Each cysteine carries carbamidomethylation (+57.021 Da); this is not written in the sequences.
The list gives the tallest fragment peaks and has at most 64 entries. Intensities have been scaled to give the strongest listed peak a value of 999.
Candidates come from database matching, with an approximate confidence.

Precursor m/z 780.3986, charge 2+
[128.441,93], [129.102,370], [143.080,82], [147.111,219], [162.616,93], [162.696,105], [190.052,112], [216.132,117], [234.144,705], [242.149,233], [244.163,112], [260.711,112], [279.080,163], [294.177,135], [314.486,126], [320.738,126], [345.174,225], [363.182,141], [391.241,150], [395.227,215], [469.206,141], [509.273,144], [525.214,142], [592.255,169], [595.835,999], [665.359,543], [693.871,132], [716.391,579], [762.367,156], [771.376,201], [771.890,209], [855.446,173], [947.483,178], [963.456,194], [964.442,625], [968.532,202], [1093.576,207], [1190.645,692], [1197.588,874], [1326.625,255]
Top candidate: EVIDREIINDESK (0.99)
Chemical formula: C65H110N18O26; Calculated monoisotopic mass: 1558.7839 Da; Precursor mass error: -0.8 ppm; Matched intensity: 39%; Bond coverage: 6 of 12; From protein: Protein PRRC2C-like (LOC113493000, A0A7E5VE28); Taxon: Trichoplusia ni
Peak identities:
* 1197.588 = b10+
* 234.144 = y2+
* 129.102 = y1-H2O+
* 1326.625 = b11+
* 345.174 = y3-H2O+
* 147.111 = y1+
* 771.890 = parent-NH3++
* 968.532 = b8+
* 771.376 = parent-H2O++
* 947.483 = y8+
* 855.446 = b7+
* 592.255 = y5+
* 363.182 = y3+
* 216.132 = y2-H2O+

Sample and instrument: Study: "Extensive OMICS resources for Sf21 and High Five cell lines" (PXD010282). The study covers Spodoptera frugiperda and Trichoplusia ni. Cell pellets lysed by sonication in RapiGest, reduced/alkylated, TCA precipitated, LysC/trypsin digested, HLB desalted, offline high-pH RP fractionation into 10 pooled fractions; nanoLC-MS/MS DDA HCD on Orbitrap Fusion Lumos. Recorded for this sample: strain: High Five; material: cells; extract: tryptic peptides, high pH reversed-phase prefractionated; method: MaxQuant Andromeda peak list, HCD FTMS. Proteolytic enzyme: trypsin. Fragment m/z values are singly charged equivalents where a charge could be assigned, and as recorded otherwise.